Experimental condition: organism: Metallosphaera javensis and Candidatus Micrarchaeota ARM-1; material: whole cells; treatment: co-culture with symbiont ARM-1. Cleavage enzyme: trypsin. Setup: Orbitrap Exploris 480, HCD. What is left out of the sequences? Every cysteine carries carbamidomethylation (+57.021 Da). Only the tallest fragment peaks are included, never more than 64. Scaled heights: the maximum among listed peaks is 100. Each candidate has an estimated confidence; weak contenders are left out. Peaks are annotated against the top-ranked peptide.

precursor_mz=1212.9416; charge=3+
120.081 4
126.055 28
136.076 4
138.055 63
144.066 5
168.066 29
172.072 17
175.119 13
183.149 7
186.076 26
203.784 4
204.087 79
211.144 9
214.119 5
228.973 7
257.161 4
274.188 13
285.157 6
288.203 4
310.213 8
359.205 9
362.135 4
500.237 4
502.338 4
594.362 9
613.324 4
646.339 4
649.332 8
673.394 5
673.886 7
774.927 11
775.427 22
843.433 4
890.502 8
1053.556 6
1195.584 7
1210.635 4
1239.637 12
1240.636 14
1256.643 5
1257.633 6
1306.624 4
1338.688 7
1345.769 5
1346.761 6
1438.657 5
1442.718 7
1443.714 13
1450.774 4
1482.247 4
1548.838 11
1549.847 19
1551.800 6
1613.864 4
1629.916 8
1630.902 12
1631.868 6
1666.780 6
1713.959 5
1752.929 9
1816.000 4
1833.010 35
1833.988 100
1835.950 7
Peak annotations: y1 (175.119) | y2 (274.188) | y5 (649.332) | y7 (890.502) | y25 2+ (1338.688) | y28 2+ (1482.247) | b3 (214.119) | y2-NH3 (257.161) | y14-H2O (1631.868) | y16-CH4SO (1713.959) | immonium Y (136.076)
Proposed sequence: GGVVM[Oxidation]DVTSVEQAGIAEEAGAVSVM[Oxidation]VLDKLPYDVR, toss-up